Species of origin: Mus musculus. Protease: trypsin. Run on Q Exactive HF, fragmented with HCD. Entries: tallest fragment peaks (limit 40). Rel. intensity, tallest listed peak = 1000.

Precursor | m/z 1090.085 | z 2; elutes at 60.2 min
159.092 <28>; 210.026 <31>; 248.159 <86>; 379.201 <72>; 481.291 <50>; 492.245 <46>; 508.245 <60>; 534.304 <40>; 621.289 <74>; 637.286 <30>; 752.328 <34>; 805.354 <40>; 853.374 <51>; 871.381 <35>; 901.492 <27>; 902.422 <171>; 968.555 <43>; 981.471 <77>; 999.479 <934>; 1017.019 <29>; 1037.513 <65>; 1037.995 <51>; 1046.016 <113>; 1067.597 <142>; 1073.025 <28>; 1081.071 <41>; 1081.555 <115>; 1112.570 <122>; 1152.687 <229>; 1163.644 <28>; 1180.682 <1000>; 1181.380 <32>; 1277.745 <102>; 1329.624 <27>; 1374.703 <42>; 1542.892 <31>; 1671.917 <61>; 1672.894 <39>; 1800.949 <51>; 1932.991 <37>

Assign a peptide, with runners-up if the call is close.
#1 GPVRAPQVYVLPPPAEEMTK - 0.99

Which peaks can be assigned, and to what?
y2 at 248.16, y3 at 379.20, b5 at 481.29, int. PPPAE at 492.25, y4 at 508.25, b10²⁺ at 534.30, int. PPPAEE at 621.29, y5 at 637.29, y8 at 902.42, y9-H2O at 981.47, y9 at 999.48, b19²⁺ at 1017.02, b10 at 1067.60, prec-H2O²⁺ at 1081.07, prec-NH3²⁺ at 1081.56, y10 at 1112.57, a11 at 1152.69, b11-NH3 at 1163.64, b11 at 1180.68, b12 at 1277.75, y12 at 1374.70, b15 at 1542.89, b16 at 1671.92, b17 at 1800.95

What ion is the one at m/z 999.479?
m/z: 999.479 | Ion: y9 | Description: the last 9 residues (PPPAEEMTK), charge 1+

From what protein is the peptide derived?
Ig gamma-2A chain C region secreted form (P01864), residues 229 to 248; it is shared, with other genes numbering 4.

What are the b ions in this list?
b5, b10, b11, b12, b15, b16, b17 and b19.